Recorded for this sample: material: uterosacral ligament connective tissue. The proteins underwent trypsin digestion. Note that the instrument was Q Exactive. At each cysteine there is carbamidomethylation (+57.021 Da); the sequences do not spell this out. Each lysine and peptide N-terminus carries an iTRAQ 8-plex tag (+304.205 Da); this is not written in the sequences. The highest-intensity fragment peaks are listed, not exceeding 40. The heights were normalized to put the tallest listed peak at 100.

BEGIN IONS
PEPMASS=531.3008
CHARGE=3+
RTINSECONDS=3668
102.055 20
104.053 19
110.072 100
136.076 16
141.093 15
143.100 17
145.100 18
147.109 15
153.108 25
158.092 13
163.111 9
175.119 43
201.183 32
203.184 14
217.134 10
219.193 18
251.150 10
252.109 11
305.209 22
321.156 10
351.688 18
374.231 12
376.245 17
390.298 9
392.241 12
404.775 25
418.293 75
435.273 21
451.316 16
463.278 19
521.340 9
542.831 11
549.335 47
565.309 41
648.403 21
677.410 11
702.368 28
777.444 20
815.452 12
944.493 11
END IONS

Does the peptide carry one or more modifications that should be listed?
No, none.

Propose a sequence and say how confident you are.
#1 LMVELHNLYR	99%

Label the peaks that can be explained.
ion	m/z
imm E	102.055
imm M	104.053
imm H	110.072
imm Y	136.076
y1-NH3	158.092
y1	175.119
int(LH)	251.150
int(HN)	252.109
y2-NH3	321.156
y5++	351.688
a1	390.298
b1	418.293
a2	521.340
b2	549.335
y4	565.309
b3	648.403
y5	702.368
b4	777.444
y6	815.452
y7	944.493

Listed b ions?
b1, b2, b3 and b4.

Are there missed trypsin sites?
No missed sites.

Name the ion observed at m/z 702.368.
m/z 702.368 = y5; the last 5 residues (HNLYR), charge 1+.

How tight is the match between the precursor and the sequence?
By calculation the m/z is 531.3026, which means an error of -3.3 ppm.